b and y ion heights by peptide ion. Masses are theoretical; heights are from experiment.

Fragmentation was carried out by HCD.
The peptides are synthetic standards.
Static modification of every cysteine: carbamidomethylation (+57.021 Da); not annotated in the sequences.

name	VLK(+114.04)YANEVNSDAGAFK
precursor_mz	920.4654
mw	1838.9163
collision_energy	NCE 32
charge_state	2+
147.113/160 "y1"
213.160/130 "b2"
294.181/350 "y2"
365.218/100 "y3"
422.240/360 "y4"
455.298/999 "b3"
493.277/659 "y5"
608.304/220 "y6"
618.361/160 "b4"
689.398/90 "b5"
695.336/310 "y7"
809.379/699 "y8"
814.389/150 "y14²⁺"
908.447/529 "y9"
932.484/50 "b7"
1037.490/340 "y10"
1151.533/549 "y11"
1222.570/779 "y12"
1385.633/739 "y13"
1627.771/50 "y14"

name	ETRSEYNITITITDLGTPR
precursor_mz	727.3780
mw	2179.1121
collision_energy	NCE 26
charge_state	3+
175.119/100 "y1"
272.172/170 "y2"
373.219/160 "y3"
430.241/400 "y4"
440.693/90 "b7²⁺"
497.235/280 "b8²⁺"
543.325/230 "y5"
547.759/220 "b9²⁺"
654.825/320 "b11²⁺"
658.352/330 "y6"
759.400/999 "y7"
761.891/100 "b13²⁺"
872.484/340 "y8"
880.380/300 "b7"
973.531/659 "y9"
993.464/260 "b8"
1086.615/210 "y10"
1094.511/250 "b9"
1187.663/170 "y11"
1207.595/150 "b10"
1308.643/60 "b11"

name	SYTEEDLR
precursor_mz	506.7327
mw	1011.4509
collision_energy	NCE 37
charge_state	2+
175.119/160 "y1"
251.103/130 "b2"
288.203/999 "y2"
352.150/20 "b3"
403.230/90 "y3"
532.273/170 "y4"
661.315/170 "y5"
762.363/480 "y6"

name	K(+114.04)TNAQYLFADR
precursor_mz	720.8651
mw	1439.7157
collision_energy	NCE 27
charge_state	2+
175.119/190 "y1"
290.146/120 "y2"
344.193/290 "b2"
361.183/340 "y3"
458.236/150 "b3"
467.243/30 "b7²⁺"
508.251/519 "y4"
529.273/180 "b4"
621.336/370 "y5"
657.331/160 "b5"
784.399/549 "y6"
820.395/130 "b6"
912.457/470 "y7"
933.479/180 "b7"
983.495/430 "y8"
1080.547/160 "b8"
1097.537/999 "y9"
1151.584/40 "b9"
1198.585/370 "y10"
1266.611/50 "b10"

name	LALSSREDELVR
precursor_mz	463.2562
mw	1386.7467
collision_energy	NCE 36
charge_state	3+
175.119/490 "y1"
185.128/300 "b2"
274.187/50 "y2"
387.271/170 "y3"
458.746/20 "y7²⁺"
502.262/130 "y8²⁺"
516.314/270 "y4"
545.778/589 "y9²⁺"
602.320/999 "y10²⁺"
631.341/110 "y5"
637.839/959 "y11²⁺"
760.384/190 "y6"
1001.490/130 "b9"

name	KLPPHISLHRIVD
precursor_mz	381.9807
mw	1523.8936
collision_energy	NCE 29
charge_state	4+
134.045/240 "y1"
233.113/60 "y2"
242.186/40 "b2"
287.179/50 "b5²⁺"
320.182/150 "y5²⁺"
339.239/40 "b3"
341.875/60 "b9³⁺"
343.721/20 "b6²⁺"
363.877/60 "y9³⁺"
376.724/60 "y6²⁺"
387.237/20 "b7²⁺"
393.908/110 "b10³⁺"
396.228/160 "y10³⁺"
420.240/140 "y7²⁺"
428.579/999 "y11³⁺"
431.603/40 "b11³⁺"
436.292/20 "b4"
464.626/10 "b12³⁺"
466.273/40 "y12³⁺"
476.782/220 "y8²⁺"
502.298/210 "y4"
512.309/70 "b9²⁺"
545.312/270 "y9²⁺"
573.351/30 "b5"
593.838/529 "y10²⁺"
639.357/150 "y5"
642.365/150 "y11²⁺"
752.441/50 "y6"
839.473/150 "y7"
952.557/70 "y8"

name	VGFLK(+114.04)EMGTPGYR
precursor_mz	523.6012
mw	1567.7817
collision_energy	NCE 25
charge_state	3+
157.097/70 "b2"
175.119/30 "y1"
246.632/420 "y4²⁺"
297.156/40 "y5²⁺"
304.166/150 "b3"
394.719/20 "b6²⁺"
395.204/70 "y3"
417.250/70 "b4"
460.239/20 "b7²⁺"
488.750/20 "b8²⁺"
492.257/999 "y4"
539.273/50 "b9²⁺"
576.777/150 "y9²⁺"
593.304/80 "y5"
616.311/10 "b11²⁺"
633.319/140 "y10²⁺"
650.326/430 "y6"
659.388/60 "b5"
697.842/70 "b12²⁺"
706.853/120 "y11²⁺"
735.364/260 "y12²⁺"
781.366/90 "y7"
788.430/150 "b6"
910.409/70 "y8"
919.471/40 "b7"
976.492/60 "b8"
1077.540/80 "b9"

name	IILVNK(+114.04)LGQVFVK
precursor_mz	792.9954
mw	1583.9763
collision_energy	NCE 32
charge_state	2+
147.113/150 "y1"
227.175/999 "b2"
246.181/130 "y2"
340.259/450 "b3"
393.250/230 "y3"
439.328/70 "b4"
492.318/110 "y4"
516.814/50 "y8²⁺"
573.835/80 "y9²⁺"
620.377/60 "y5"
623.369/70 "y10²⁺"
677.398/470 "y6"
679.911/190 "y11²⁺"
736.453/50 "y12²⁺"
790.482/460 "y7"
795.509/80 "b6"
908.593/50 "b7"
1032.620/290 "y8"
1146.663/779 "y9"
1245.731/470 "y10"
1358.815/410 "y11"

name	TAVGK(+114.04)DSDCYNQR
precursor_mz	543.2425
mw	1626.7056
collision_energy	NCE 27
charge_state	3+
173.092/450 "b2"
175.119/40 "y1"
272.160/50 "b3"
303.178/40 "y2"
370.661/30 "y5²⁺"
417.220/150 "y3"
580.284/150 "y4"
650.273/200 "y9²⁺"
678.784/709 "y10²⁺"
728.318/999 "y11²⁺"
740.314/150 "y5"
763.836/100 "y12²⁺"
855.341/70 "y6"
888.406/10 "b8"
942.373/130 "y7"
1057.400/210 "y8"

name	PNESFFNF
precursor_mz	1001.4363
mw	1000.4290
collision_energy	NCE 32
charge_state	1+
212.103/709 "b2"
280.129/110 "y2"
341.146/999 "b3"
427.198/60 "y3"
428.178/539 "b4"
575.246/240 "b5"
722.314/140 "b6"
836.357/50 "b7"

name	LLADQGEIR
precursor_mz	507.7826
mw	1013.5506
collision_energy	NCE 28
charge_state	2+
175.119/20 "y1"
227.175/270 "b2"
288.203/50 "y2"
298.213/30 "b3"
394.698/20 "y7²⁺"
413.239/10 "b4"
451.241/50 "y8²⁺"
474.267/110 "y4"
602.326/160 "y5"
717.353/250 "y6"
788.390/999 "y7"
901.474/120 "y8"

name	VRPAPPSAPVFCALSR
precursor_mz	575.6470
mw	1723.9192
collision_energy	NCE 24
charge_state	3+
261.163/121 "b5²⁺"
262.151/61 "y2"
353.206/30 "b7²⁺"
377.189/91 "y6²⁺"
388.724/91 "b8²⁺"
424.267/91 "b4"
437.251/166 "b9²⁺"
446.272/76 "y4"
475.250/999 "y8²⁺"
486.785/91 "b10²⁺"
510.768/121 "y9²⁺"
560.319/15 "b11²⁺"
606.303/242 "y5"
705.404/151 "b7"
753.371/424 "y6"
776.441/833 "b8"
852.440/136 "y7"
949.492/484 "y8"
972.562/76 "b10"

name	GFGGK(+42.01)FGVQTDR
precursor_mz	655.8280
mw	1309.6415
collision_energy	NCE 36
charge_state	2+
175.119/370 "y1"
205.097/190 "b2"
262.119/80 "b3"
290.146/70 "y2"
319.140/40 "b4"
391.194/160 "y3"
489.246/60 "b5"
496.762/20 "y8²⁺"
519.252/270 "y4"
618.321/140 "y5"
636.314/10 "b6"
675.342/939 "y6"
822.410/999 "y7"
992.516/100 "y8"
1049.537/110 "y9"
1106.559/310 "y10"

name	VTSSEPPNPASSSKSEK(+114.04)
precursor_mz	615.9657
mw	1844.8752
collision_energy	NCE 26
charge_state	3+
201.123/170 "b2"
433.714/10 "y7²⁺"
504.230/70 "b5"
517.759/180 "y9²⁺"
601.283/20 "b6"
605.325/10 "y4"
623.307/30 "y11²⁺"
671.833/999 "y12²⁺"
692.357/30 "y5"
736.355/30 "y13²⁺"
779.389/60 "y6"
779.871/50 "y14²⁺"
812.378/110 "b8"
823.387/320 "y15²⁺"
866.421/240 "y7"
873.911/90 "y16²⁺"
937.458/30 "y8"
1034.511/130 "y9"
1148.554/10 "y10"
1245.607/20 "y11"
1342.660/10 "y12"